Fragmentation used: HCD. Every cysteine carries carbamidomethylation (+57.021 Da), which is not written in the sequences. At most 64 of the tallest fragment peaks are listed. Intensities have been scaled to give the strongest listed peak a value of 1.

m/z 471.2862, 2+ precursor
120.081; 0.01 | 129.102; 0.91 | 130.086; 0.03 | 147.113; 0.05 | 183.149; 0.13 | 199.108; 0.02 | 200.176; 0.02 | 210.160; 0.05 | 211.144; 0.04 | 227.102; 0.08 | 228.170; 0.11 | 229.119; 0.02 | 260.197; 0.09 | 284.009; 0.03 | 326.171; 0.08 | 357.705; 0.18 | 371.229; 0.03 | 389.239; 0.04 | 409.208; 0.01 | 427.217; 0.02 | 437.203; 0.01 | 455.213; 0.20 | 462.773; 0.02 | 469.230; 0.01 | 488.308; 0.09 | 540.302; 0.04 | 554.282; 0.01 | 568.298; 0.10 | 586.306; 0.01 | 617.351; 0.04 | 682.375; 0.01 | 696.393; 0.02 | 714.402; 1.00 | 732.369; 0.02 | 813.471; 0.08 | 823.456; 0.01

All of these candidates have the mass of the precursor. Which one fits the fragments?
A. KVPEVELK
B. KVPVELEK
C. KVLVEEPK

Option: A; peptide: KVPEVELK. Series b and y, matched ions: 10 for A, 7 for B and 5 for C.

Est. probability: 99%
Fragment annotation: 147.113 is y1 +K; 260.197 is y2 +L; 389.239 is y3 +E; 488.308 is y4 +V; 617.351 is y5 +E; 714.402 is y6 +P; 357.705 is y6 2+; 813.471 is y7 +V; 228.170 is b2 +KV; 682.375 is b6; 129.102 is y1-H2O; 130.086 is y1-NH3; 371.229 is y3-H2O; 696.393 is y6-H2O; 210.160 is b2-H2O; 211.144 is b2-NH3; 200.176 is a2; 462.773 is precursor-NH3 2+; 199.108 is int. PE-CO; 227.102 is int. PE; 229.119 is int. EV; 326.171 is int. VPE; 455.213 is int. PEVE; 568.298 is int. PEVEL